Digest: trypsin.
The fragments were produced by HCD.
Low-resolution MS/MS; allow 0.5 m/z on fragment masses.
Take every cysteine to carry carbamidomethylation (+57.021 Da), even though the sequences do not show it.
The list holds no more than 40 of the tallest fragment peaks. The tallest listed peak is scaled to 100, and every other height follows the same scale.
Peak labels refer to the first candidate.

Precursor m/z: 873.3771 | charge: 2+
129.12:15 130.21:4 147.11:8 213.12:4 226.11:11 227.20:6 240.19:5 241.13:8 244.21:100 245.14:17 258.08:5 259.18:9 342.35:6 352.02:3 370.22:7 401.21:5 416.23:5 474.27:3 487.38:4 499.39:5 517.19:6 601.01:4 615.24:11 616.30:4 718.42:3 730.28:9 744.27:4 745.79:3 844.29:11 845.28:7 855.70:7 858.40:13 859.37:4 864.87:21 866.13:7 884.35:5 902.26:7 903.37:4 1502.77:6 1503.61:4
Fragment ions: 147.11 (y(1)), 244.21 (y(2)), 416.23 (y(4)), 615.24 (y(7)), 730.28 (y(8)), 844.29 (y(10)), 744.27 (y(15)²⁺), 259.18 (b(2)), 517.19 (b(4)), 902.26 (b(7)), 1502.77 (b(15)), 129.12 (y(1)-H2O), 226.11 (y(2)-H2O), 342.35 (y(3)-NH3), 241.13 (b(2)-H2O), 370.22 (b(3)-H2O), 884.35 (b(7)-H2O), 616.30 (y(7) 13C), 845.28 (y(10) 13C), 903.37 (b(7) 13C), 1503.61 (b(15) 13C)
Possible sequences: {"EEEEQKEGGDGAAGDPK": 0.99}
Chemical formula: C69H108N20O33; Monoisotopic mass: 1744.7388 Da; Explained intensity: 67%; Backbone bonds with an ion: 8 of 16